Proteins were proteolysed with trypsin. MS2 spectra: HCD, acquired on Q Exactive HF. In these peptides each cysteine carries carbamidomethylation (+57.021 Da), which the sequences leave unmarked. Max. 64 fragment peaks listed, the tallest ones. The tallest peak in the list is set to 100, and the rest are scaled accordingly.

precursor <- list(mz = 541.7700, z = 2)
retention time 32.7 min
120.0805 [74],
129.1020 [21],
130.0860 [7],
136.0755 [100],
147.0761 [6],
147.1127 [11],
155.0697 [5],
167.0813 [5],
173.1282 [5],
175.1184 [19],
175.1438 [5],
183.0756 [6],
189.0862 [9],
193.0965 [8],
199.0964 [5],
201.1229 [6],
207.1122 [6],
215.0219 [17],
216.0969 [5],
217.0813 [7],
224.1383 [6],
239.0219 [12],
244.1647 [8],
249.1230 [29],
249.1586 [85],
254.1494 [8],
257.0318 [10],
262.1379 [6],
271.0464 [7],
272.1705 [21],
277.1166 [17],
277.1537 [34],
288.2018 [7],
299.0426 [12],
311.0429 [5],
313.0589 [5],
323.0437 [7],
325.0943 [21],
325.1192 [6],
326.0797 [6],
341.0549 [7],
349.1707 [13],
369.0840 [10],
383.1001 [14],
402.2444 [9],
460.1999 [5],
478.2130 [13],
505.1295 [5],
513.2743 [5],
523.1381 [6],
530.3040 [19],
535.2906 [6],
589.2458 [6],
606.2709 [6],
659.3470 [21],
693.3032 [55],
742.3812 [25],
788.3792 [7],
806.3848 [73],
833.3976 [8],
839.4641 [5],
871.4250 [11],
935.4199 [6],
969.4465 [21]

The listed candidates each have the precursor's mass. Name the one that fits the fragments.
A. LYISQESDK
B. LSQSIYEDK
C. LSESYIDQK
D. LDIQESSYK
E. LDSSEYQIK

Choice A (LYISQESDK). The b and y ion matches total 9 for A, 4 for B, 3 for C, 2 for D and 2 for E.

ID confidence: confident, 99%
Fragment ions: [(129.1020, "y1-H2O"), (130.0860, "y1-NH3"), (136.0755, "Y immonium"), (147.1127, "y1"), (173.1282, "IS-CO internal"), (189.0862, "ES-CO internal"), (201.1229, "IS internal"), (216.0969, "SQ internal"), (217.0813, "ES internal"), (249.1586, "a2"), (262.1379, "y2"), (277.1537, "b2"), (349.1707, "y3"), (460.1999, "y4-H2O"), (478.2130, "y4"), (589.2458, "y5-NH3"), (606.2709, "y5"), (693.3032, "y6"), (788.3792, "y7-H2O"), (806.3848, "y7"), (969.4465, "y8")]
Likely also present: FEM(+15.99)EQNLR [z=2] - y1 175.1184, b2 277.1166, y2 288.2018, y3 402.2444, y4 530.3040, y5 659.3470, y7 935.4199